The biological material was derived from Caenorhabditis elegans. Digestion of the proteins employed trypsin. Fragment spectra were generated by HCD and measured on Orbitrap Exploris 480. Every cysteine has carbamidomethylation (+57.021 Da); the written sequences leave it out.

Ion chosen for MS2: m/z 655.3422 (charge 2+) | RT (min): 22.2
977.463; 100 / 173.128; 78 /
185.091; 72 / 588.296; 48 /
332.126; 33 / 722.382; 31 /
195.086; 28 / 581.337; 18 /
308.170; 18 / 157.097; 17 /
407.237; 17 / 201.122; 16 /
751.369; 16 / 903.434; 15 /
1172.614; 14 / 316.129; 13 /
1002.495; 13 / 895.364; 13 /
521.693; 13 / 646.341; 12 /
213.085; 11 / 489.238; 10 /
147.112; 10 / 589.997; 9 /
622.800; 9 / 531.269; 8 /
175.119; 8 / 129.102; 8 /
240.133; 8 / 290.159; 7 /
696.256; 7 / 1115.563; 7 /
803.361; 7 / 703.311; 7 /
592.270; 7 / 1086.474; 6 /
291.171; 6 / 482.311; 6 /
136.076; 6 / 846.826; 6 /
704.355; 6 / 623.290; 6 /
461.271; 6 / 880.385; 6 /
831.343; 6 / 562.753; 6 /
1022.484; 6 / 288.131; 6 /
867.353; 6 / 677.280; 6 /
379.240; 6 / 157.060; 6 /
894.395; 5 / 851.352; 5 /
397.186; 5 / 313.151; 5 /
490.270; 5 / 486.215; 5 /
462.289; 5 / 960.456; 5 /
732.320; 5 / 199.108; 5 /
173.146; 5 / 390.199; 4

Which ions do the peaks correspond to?
147.112 y1+; 390.199 y3+; 588.296 y5+; 703.311 y6+; 903.434 y8+; 1002.495 y9+; 1172.614 y11+; 195.086 b2+; 308.170 b3+; 407.237 b4+; 722.382 b7+; 129.102 y1-H2O+; 290.159 b3-H2O+; 490.270 b5-H2O+; 379.240 a4+; 646.341 precursor-H2O++; 313.151 int PTN

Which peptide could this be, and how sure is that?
{"HGLVTVDPTNEK": 0.99}

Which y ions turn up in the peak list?
y1, y3, y5, y6, y8, y9 and y11.

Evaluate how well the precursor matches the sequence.
Calculated m/z: 655.3410; error: +1.9 ppm.

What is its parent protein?
GrpE protein homolog, mitochondrial (C34C12.8, Q18421), residues 177 to 188.

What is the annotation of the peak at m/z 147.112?
m/z 147.112 is labelled y1+, which refers to the last residue (K), charge 1+.